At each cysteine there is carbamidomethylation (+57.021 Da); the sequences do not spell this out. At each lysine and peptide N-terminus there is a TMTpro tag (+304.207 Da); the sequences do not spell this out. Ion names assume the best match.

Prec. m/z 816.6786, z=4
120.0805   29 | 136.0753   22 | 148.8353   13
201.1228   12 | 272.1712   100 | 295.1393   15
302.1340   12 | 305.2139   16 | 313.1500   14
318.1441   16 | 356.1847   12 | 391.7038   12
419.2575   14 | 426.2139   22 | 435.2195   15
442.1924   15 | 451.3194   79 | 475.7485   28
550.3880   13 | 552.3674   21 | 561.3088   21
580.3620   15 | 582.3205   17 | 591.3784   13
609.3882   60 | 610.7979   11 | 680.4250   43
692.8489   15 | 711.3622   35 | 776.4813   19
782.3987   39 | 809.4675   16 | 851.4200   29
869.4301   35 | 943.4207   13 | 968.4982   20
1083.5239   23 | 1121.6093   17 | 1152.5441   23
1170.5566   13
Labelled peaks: 120.08 = F immonium, 136.08 = Y immonium, 201.12 = int. SL, 295.14 = int. PSQ-H2O, 302.13 = int. SVD, 305.21 = intact tag, 313.15 = int. PSQ, 419.26 = b1, 442.19 = int. PSQE, 451.32 = y1, 552.37 = y2, 561.31 = y8++, 582.32 = b2, 591.38 = y3-H2O, 609.39 = y3, 680.43 = y4, 711.36 = b3, 782.40 = b4, 809.47 = y5, 851.42 = b5-H2O, 869.43 = b5, 968.50 = b6, 1083.52 = b7, 1121.61 = y8, 1152.54 = b8-H2O, 1170.56 = b8
Putative IDs:
1. NYEASVDSLTFSVVTGPAPSQEAGTK, confident, 99%
Calculated monoisotopic mass: 3262.6854 Da | Mass error: -0.0 ppm | Explained intensity: 68% | Backbone bonds with an ion: 14 of 25 | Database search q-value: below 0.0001 | Observed mass: 3262.685 Da | Order not shown by the fragments: L9-A18, P19-Q21

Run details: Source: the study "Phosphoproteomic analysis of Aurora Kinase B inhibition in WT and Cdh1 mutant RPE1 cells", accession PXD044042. The sample comes from Homo sapiens. Sample conditions: strain: RPE1; material: cells; tmt mix: wild type and Cdh1 mutant, barasertib and untreated. Peptides were generated by digestion with trypsin. Measured on Orbitrap Eclipse (HCD).